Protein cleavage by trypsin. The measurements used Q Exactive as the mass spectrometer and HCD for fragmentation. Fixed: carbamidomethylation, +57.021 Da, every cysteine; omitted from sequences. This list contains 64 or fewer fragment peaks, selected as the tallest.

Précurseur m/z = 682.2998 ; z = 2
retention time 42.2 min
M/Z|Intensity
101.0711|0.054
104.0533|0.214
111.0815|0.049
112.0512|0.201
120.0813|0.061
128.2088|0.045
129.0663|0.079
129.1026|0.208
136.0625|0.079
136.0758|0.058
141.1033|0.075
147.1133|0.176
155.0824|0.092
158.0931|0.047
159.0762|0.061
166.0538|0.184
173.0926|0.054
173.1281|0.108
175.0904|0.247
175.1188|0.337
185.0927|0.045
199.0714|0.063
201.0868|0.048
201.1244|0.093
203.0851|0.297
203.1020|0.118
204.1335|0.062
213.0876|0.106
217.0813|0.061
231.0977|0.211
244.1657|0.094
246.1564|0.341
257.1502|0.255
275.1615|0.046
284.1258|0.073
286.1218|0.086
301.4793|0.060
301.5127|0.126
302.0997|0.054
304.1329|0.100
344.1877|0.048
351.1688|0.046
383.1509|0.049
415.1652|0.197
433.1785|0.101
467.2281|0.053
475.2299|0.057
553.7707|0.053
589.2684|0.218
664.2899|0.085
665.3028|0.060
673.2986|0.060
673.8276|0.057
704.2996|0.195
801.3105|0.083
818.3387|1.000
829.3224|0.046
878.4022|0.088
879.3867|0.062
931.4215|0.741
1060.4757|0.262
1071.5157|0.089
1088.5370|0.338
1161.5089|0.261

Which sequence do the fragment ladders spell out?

The neutral mass of the precursor (m/z 682.2998, 2+) is 1362.585 Da.

y series, read from the C-terminus, beginning at water plus a proton (19.018):
y1 175.1188: +156.1010 = R
y2 246.1564: +71.0376 = A
y4 475.2299: +229.0735 = possibly D + N (order not shown)
y5 589.2684: +114.0385 = N
y6 704.2996: +115.0312 = D
y7 818.3387: +114.0391 = N
y8 931.4215: +113.0828 = L/I
y9 1060.4757: +129.0542 = E
y10 1161.5089: +101.0332 = T
MH+ exceeds the last y ion by 202.08, corresponding to possibly A + M, or T + T (order not shown)

b series, read from the N-terminus, starting from a proton (1.007):
b2 203.0851: +202.0778 = possibly A + M, or D + S, or T + T (order not shown)
b3 304.1329: +101.0478 = T
b4 433.1785: +129.0456 = E

Together the steps give [gap 202.0778]TELNDN[gap 229.0735]AR, with each open stretch written as its mass. Each L may be isoleucine.

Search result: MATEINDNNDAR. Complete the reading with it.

202.0778 = MA (calculated 202.078)
229.0735 = ND (calculated 229.070)
Whole peptide: calculated 1362.583 Da, measured 1362.585.

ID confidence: confident
Explained peaks: 104.0533 [immonium M] | 155.0824 [internal-AT-H2O] | 158.0931 [y1-NH3] | 173.0926 [internal-AT] | 175.0904 [a2] | 175.1188 [y1] | 203.0851 [b2] | 203.1020 [internal-TE-CO] | 213.0876 [internal-TE-H2O] | 231.0977 [internal-TE] | 246.1564 [y2] | 286.1218 [b3-H2O] | 304.1329 [b3] | 415.1652 [b4-H2O] | 433.1785 [b4] | 475.2299 [y4] | 589.2684 [y5] | 673.2986 [parent-H2O(2+)] | 704.2996 [y6] | 801.3105 [y7-NH3] | 818.3387 [y7] | 931.4215 [y8] | 1060.4757 [y9] | 1161.5089 [y10]